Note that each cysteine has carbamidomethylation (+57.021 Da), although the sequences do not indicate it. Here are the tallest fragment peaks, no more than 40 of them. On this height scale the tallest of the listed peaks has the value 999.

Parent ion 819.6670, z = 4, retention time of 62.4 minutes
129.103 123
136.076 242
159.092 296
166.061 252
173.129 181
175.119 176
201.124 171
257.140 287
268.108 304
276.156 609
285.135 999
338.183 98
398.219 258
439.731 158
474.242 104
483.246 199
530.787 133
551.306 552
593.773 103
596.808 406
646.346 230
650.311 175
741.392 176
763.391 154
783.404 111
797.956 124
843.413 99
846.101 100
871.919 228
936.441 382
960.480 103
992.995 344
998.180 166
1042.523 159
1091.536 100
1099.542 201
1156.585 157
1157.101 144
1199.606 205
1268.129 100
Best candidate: FHLTEIHSLNVLEGSWILYEMPN(deam)YRGR [99%]
Formula: C150H223N39O42S | Calculated mass: 3274.6234 Da | Matched intensity: 82% | Cleavages seen: 16 of 26 | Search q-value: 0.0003 | Source protein: Gamma-crystallin B (CRYGB, P07316) | Position in protein: 117-143 | Observed mass: 3274.639 Da | Order not shown by the fragments: F1-H2, T4-I6, S15-I17, Y19-M21, P22-N23, Y24-G26
Marked peaks: y(1) +R = 175.119, y(4) +YRG = 551.306, y(4)^2 = 276.156, y(6) +PN(deam) = 763.391, y(9)^2 +YEM = 593.773, y(10)^2 +L = 650.311, y(13)^2 +SWI = 843.413, y(14)^2 +G = 871.919, y(15)^2 +E = 936.441, y(16)^2 +L = 992.995, y(17)^2 +V = 1042.523, y(18)^2 +N = 1099.542, y(20)^2 +SL = 1199.606, y(21)^2 +H = 1268.129, b(2) +FH = 285.135, b(3) +L = 398.219, b(6) +TEI = 741.392, b(7)^2 +H = 439.731, b(8)^2 +S = 483.246, b(10)^2 +LN = 596.808, b(11)^2 +V = 646.346, b(8)-H2O^2 = 474.242, b(9)-H2O^2 = 530.787, a(2) = 257.140, internal SL-CO = 173.129, internal SL = 201.124, internal IHS = 338.183, immonium Y = 136.076, immonium W = 159.092

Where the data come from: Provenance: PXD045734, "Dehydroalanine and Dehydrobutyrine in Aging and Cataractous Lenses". The sample comes from Homo sapiens. The sample: material: lens fiber cells; extract: urea-insoluble fraction; lens region: inner nucleus. The digesting enzyme was trypsin. The spectra come from Q Exactive, and fragmentation was by HCD.